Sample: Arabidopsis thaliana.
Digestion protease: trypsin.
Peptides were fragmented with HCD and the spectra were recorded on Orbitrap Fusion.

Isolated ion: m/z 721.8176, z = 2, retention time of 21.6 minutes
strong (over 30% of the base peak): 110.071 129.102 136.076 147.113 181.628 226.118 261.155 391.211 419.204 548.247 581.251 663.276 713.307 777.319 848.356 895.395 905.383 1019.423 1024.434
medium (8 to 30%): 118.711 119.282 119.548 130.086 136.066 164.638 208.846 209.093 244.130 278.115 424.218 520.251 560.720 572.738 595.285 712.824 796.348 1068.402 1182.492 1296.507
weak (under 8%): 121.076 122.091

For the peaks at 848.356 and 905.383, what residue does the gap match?
The distance between the peaks is 57.027, which fits the residue mass of glycine (G), 57.021.

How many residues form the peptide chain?
Number of residues: 13.

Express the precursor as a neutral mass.
Applying (m/z − 1.00728) × 2 yields 1441.621 Da.

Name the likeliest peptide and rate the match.
(-17.03)-QAVHEDNAGNYNK [99%]

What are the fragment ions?
1019.42 = b10 | 581.25 = y10++ | 419.20 = b4 | 110.07 = immonium H | 129.10 = y1-H2O | 136.08 = immonium Y | 777.32 = b7 | 261.16 = y2 | 1024.43 = y9 | 548.25 = b5 | 848.36 = b8 | 391.21 = a4 | 895.40 = y8 | 713.31 = precursor-NH3++ | 147.11 = y1 | 905.38 = b9 | 663.28 = b6 | 520.25 = y4-H2O | 595.29 = y5 | 712.82 = precursor-H2O++ | 424.22 = y3 | 244.13 = y2-NH3 | 1182.49 = b11 | 278.12 = int(NY) | 572.74 = y10-NH3++ | 130.09 = y1-NH3

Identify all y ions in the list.
y1, y2, y3, y5, y8, y9 and y10.

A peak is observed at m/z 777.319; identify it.
Ion b7 is the peak at m/z 777.319: the first 7 residues (QAVHEDN), charge 1+.

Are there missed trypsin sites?
There are none.